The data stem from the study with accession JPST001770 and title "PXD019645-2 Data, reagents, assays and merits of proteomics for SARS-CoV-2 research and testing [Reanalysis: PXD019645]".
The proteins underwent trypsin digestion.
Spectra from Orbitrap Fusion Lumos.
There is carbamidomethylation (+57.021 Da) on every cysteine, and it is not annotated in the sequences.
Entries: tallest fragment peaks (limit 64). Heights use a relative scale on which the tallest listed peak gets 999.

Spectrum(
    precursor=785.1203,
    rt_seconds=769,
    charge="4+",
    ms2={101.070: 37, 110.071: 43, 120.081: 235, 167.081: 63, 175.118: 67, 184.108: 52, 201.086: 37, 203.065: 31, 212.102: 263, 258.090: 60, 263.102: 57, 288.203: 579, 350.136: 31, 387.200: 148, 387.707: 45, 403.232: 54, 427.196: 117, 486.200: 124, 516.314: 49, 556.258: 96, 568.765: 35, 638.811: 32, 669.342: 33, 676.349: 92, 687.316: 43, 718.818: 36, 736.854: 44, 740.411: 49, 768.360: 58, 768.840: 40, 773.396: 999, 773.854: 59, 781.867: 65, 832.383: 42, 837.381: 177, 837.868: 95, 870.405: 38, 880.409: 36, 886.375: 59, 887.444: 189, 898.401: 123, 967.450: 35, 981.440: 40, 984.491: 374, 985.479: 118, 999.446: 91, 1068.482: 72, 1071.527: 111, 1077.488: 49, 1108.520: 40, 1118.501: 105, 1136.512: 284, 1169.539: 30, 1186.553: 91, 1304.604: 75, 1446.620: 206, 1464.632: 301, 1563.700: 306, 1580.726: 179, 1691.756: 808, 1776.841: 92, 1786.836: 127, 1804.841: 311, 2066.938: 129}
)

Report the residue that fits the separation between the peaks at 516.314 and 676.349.
Between the peaks lies a gap of 160.035, matching cysteine (C) with carbamidomethylation, for which the residue mass is 160.031.

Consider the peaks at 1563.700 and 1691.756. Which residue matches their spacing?
For a gap of 128.056, the match is glutamine (Q), with residue mass 128.059.

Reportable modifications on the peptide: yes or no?
No, nothing to report.

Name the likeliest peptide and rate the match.
1. ESAEAFHNLHPACVQLFDSPNPCIDIR (firm, 99%)

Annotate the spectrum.
773.396 y6+, 1691.756 b15+, 288.203 y2+, 984.491 y8+, 1804.841 b16+, 1563.700 b14+, 1464.632 b13+, 1136.512 b10+, 212.102 internal PN, 120.081 imm(F), 1446.620 b13-H2O+, 887.444 y7+, 837.381 b15-H2O++, 387.200 y6++, 2066.938 b18+, 1786.836 b16-H2O+, 486.200 internal PCID, 1071.527 y9+, 1118.501 b10-H2O+, 556.258 internal PACVQ, 837.868 b15-NH3++, 1776.841 a16+, 676.349 y5+, 999.446 b9+, 1186.553 y10+, 1304.604 b12+, 1068.482 b19-H2O++, 175.118 y1+, 258.090 internal PC, 886.375 b8+, 263.102 internal FD, 403.232 y3+, 184.108 internal PN-CO, 516.314 y4+, 1077.488 b19++, 110.071 imm(H), 981.440 b9-H2O+, 1108.520 a10+, 870.405 y7-NH3+, 201.086 internal AE, 101.070 imm(Q), 568.765 b10++, 669.342 internal PACVQL, 350.136 internal FDS, 203.065 internal DS

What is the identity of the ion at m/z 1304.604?
At m/z 1304.604 the ion is b12+, which denotes the first 12 residues (ESAEAFHNLHPA), charge 1+.

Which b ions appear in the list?
b8, b9, b10, b12, b13, b14, b15, b16, b18 and b19.